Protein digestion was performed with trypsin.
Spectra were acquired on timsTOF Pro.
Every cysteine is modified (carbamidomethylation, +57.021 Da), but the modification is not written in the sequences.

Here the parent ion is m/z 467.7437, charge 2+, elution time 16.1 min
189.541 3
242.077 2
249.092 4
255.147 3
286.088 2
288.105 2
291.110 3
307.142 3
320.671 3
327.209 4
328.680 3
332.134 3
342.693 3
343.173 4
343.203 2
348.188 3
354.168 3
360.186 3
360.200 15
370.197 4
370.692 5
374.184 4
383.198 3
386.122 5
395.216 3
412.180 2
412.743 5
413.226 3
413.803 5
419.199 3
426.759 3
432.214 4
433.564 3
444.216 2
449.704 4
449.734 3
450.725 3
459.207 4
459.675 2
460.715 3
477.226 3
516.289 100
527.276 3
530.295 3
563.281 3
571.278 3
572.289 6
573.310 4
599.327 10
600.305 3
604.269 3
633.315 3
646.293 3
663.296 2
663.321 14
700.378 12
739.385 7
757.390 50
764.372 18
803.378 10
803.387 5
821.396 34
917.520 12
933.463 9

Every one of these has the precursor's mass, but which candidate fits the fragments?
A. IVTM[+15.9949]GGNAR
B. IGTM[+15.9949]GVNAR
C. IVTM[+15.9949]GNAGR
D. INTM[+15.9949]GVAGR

B

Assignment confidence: 99%
Fragment annotation: 249.09 is internal TM[+15.9949], 343.17 is y3-NH3, 360.20 is y3, 419.20 is b4, 516.29 is y5, 599.33 is y6-CH4SO, 646.29 is y6-NH3, 663.32 is y6, 700.38 is y7-CH4SO, 757.39 is y8-CH4SO, 764.37 is y7, 803.39 is y8-H2O, 821.40 is y8